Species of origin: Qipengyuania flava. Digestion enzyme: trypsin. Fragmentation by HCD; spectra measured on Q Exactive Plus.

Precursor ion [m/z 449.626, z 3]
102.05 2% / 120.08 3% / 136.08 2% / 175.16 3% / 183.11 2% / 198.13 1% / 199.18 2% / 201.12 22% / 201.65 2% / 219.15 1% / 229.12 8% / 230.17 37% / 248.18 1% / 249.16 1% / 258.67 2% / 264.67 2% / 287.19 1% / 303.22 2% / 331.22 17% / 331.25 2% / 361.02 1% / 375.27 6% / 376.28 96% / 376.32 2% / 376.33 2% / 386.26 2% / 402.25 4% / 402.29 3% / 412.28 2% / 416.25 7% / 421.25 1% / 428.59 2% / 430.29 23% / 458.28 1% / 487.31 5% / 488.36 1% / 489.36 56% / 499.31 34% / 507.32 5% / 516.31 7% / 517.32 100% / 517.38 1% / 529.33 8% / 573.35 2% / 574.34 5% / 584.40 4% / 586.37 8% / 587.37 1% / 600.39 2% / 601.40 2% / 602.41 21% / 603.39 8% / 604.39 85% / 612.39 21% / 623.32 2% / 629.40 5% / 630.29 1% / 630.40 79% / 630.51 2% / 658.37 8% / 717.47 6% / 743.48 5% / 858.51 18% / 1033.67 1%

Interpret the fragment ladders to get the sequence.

Precursor at m/z 449.626 and 3+, hence neutral mass 1345.856 Da.

y-ion ladder, read starting at the C-terminus, from H2O plus a proton (19.018):
y1 376.28: +357.26 = K(+229.16)
y2 489.36: +113.08 = L/I
y3 604.39: +115.03 = D
y4 717.47: +113.08 = L/I
MH+ - last y ion: 629.39 = an unread stretch

Start at 1.007 (a proton) and follow the b series from the N-terminus:
b1 331.22: +330.21 = T with the terminal +229.16
b2 430.29: +99.07 = V
b3 517.32: +87.03 = S
b4 630.40: +113.08 = L/I
b5 743.48: +113.08 = L/I
b6 858.51: +115.03 = D
Between the last b ion and the whole peptide (MH+ - H2O): 470.34 = a gap that fits K(+229.16) + L/I (order open)

Assigned peptide [TMT6plex]-TVSLIDLK[TMT6plex], theoretical mass 1345.859 Da. The ladders do not distinguish L from I.

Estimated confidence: 99%
Labelled peaks: 517.32 b(3); 376.28 y(1); 604.39 y(3); 630.40 b(4); 489.36 y(2); 230.17 whole tag; 499.31 b(3)-18; 430.29 b(2); 201.12 int(SL); 612.39 b(4)-18; 602.41 a(4); 858.51 b(6); 331.22 b(1); 229.12 int(ID); 586.37 y(3)-18; 717.47 y(4); 743.48 b(5); 402.29 a(2); 412.28 b(2)-18; 303.22 a(1); 183.11 int(SL-18)